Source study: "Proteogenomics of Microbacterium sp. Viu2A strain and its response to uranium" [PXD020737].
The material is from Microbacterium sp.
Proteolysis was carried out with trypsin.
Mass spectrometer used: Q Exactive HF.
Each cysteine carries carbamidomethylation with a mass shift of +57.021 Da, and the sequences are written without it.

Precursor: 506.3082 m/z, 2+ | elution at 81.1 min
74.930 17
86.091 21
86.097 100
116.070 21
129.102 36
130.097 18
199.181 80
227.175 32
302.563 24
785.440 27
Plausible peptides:
1. LLAILDEKP [highly likely, 90%]
Modified residues: none | Chemical formula: C47H82N10O14 | Calculated monoisotopic mass: 1010.6012 Da | Precursor error: +0.6 ppm | Matched intensity: 69% | Backbone bonds with an ion: 2 of 8 | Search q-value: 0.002 | Protein: Inositol-1-monophosphatase (MLI01_20140, A0A4Y4B8L8) | Residues the ladder does not order: A3-K8
Peak labels: 86.097 [L/I immonium], 199.181 [a2], 227.175 [b2], 785.440 [y7], 116.070 [y1]